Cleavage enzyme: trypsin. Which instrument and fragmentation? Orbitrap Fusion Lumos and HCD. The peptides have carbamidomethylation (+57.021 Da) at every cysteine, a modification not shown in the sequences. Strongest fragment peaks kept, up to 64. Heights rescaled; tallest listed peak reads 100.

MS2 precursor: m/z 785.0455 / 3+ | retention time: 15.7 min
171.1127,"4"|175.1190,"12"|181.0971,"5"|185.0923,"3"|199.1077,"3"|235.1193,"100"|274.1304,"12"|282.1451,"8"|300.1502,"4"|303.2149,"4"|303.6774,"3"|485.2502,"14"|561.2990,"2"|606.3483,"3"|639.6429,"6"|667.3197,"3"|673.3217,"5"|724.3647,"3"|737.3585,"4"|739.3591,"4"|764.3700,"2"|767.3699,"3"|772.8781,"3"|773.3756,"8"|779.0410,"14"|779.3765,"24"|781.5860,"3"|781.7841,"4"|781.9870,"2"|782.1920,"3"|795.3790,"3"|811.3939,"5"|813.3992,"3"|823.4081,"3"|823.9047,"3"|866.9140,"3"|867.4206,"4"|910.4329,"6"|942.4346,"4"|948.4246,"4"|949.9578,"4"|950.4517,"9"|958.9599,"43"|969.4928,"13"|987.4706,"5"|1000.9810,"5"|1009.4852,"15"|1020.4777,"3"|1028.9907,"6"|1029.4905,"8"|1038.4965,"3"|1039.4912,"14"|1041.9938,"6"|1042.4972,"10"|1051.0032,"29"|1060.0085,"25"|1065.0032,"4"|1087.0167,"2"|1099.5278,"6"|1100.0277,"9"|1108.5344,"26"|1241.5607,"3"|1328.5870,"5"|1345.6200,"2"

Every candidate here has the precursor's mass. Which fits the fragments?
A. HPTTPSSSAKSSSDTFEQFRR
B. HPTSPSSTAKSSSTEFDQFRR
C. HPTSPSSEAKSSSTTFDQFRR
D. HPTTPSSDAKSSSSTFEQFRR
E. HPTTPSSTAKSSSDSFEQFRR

Candidate E, HPTTPSSTAKSSSDSFEQFRR. A count of matched b and y ions gives 12 for A, 8 for B, 9 for C, 11 for D and 16 for E.

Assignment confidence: confident
Ion assignments:
b2: 235.1193
y17++: 958.9599
y19-H2O++: 1051.0032
y20++: 1108.5344
y19++: 1060.0085
parent-NH3+++: 779.3765
y18++: 1009.4852
parent-H2O+++: 779.0410
y7++: 485.2502
y7: 969.4928
y1: 175.1190
y17-NH3++: 950.4517
y20-NH3++: 1100.0277
y16++: 910.4329
y20-H2O++: 1099.5278
int PT-H2O: 181.0971
y18+++: 673.3217
y11-NH3: 1328.5870
y20+++: 739.3591
int PT-CO: 171.1127
y17-H2O++: 949.9578
y15++ M+1: 867.4206
y12++: 737.3585
int PS: 185.0923
y4: 606.3483
y13++: 772.8781
int PT: 199.1077
y14++ M+1: 823.9047
y10-NH3: 1241.5607
y14++: 823.4081
y4++: 303.6774
y15++: 866.9140
y11: 1345.6200
y13-NH3++: 764.3700